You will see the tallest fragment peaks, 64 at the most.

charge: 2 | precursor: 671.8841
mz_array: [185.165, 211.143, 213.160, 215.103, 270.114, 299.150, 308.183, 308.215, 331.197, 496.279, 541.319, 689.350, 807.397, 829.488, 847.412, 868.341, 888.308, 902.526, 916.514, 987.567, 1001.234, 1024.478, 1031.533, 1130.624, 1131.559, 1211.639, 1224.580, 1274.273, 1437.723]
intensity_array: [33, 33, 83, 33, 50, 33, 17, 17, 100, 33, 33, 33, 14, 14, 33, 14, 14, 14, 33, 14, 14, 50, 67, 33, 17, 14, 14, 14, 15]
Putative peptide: LVVDDFLPLPSK
P(correct): 0.90
Molecular formula: C64H103N13O18
Theoretical neutral mass: 1341.7544 Da
Mass error: -0.6 ppm
Bonds covered: 5 of 11
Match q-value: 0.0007
Residues the ladder does not order: L1-V2, D5-F6, L7-L9, P10-K12
Ions assigned:
331.197: y3
213.160: b2
1031.533: y9
185.165: a2
211.143: int(LP)
215.103: int(VD)
689.350: b6
916.514: y8

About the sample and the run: Sample origin: Cicer arietinum. The digest was prepared with trypsin. These spectra were measured on TripleTOF 6600.